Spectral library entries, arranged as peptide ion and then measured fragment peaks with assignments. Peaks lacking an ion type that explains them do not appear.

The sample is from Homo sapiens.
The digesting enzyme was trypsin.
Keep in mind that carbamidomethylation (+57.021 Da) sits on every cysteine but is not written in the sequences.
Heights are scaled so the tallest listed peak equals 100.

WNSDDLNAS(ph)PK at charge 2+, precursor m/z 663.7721
284.11	24	b2-17
384.23	11	y4-98
411.17	13	y3
482.20	14	y4
570.74	9	y10(2+)
578.23	12	y5-18
596.24	13	y5
601.19	24	b5-17
655.26	61	precursor-17(2+)
713.29	14	b6-18
714.28	15	b6-17
726.39	31	y7-98
824.36	25	y7
928.44	29	y9-98
939.38	15	y8
1026.42	100	y9
1140.45	55	y10
1326.54	93	precursor
Confidence in the match: 0.99